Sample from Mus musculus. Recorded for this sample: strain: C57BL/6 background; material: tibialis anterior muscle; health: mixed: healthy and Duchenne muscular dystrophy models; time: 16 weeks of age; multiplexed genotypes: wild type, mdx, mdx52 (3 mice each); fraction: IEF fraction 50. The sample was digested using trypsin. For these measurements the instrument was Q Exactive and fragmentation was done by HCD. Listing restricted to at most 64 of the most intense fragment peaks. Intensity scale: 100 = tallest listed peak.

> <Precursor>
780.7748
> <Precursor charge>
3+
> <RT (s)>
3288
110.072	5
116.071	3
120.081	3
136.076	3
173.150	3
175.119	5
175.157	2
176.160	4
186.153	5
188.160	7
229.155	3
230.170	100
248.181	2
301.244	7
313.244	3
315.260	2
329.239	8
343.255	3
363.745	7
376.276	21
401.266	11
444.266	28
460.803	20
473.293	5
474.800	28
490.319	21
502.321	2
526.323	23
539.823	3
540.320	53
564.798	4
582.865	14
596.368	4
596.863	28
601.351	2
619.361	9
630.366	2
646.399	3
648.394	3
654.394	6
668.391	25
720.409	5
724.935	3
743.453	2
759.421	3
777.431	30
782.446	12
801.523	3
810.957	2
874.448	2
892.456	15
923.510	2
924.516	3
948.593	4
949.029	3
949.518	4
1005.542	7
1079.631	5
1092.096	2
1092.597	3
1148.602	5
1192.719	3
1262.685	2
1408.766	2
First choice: (+229.16)-VDK(+229.16)FMIE(+14.02)LDGTENK(+229.16)
Probability correct: 0.90
Chemical formula: C96[13C]12H177N20[15N]3O31S; Matched intensity: 73%; Protein's organism: Mus musculus; Order taken from the database: none
Labelled peaks: immonium F at 120.08; intact tag at 230.17; a(1) at 301.24; b(1) at 329.24; y(1) at 376.28; b(3)^2+ at 401.27; b(2) at 444.27; y(2)-17 at 473.29; b(4)^2+ at 474.80; y(2) at 490.32; b(5)^2+ at 540.32; b(6)^2+ at 596.86; y(3)-18 at 601.35; y(3) at 619.36; b(7)^2+ at 668.39; y(4) at 720.41; b(8)^2+ at 724.94; y(5)-18 at 759.42; y(5) at 777.43; b(9)^2+ at 782.45; b(3) at 801.52; b(10)^2+ at 810.96; y(6)-18 at 874.45; y(6) at 892.46; b(4) at 948.59; y(12)^2+ at 949.03; y(7) at 1005.54; b(5) at 1079.63; y(8) at 1148.60; b(6) at 1192.72